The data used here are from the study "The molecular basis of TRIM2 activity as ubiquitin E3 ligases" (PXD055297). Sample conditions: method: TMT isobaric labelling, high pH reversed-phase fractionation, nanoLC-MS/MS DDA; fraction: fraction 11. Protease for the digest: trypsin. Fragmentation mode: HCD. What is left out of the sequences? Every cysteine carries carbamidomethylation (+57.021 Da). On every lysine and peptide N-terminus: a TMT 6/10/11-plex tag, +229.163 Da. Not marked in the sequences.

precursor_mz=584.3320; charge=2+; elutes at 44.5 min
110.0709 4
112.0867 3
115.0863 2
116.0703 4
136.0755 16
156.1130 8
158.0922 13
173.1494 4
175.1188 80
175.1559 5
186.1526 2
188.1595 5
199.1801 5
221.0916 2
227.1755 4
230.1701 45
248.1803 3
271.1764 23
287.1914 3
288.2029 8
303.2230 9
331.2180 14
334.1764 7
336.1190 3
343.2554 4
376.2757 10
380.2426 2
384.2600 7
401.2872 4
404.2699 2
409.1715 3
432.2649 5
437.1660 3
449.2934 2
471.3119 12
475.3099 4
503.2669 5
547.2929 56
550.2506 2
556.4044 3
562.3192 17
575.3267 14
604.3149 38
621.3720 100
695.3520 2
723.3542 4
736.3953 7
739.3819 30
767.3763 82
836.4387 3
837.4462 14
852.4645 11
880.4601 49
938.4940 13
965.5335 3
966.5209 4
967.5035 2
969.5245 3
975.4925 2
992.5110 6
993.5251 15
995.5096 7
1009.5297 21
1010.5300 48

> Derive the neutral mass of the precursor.
Applying (m/z − 1.00728) × 2 yields 1166.649 Da.

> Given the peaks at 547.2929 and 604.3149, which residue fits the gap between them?
Observed difference: 57.0220. Matching residue: glycine (G). Residue mass: 57.0215.

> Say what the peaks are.
  175.12 y_1
  288.20 y_2
  401.29 y_3
  621.37 y_5
  736.40 y_6
  837.45 y_7
  331.22 b_1
  432.26 b_2
  547.29 b_3
  604.31 b_4
  767.38 b_5
  880.46 b_6
  158.09 y_1-17
  271.18 y_2-17
  384.26 y_3-17
  303.22 a_1
  404.27 a_2
  739.38 a_5
  852.46 a_6
  575.33 parent-18^2
  199.18 internal LL-28
  221.09 internal GY
  227.18 internal LL
  334.18 internal GYL
  336.12 internal DGY
  437.17 internal TDGY
  112.09 Imm-R-17
  136.08 Imm-Y
  230.17 cleaved tag

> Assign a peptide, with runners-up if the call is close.
- TTDGYLLR - confident, 99%

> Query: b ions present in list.
b1, b2, b3, b4, b5 and b6.

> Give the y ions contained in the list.
y1, y2, y3, y5, y6 and y7.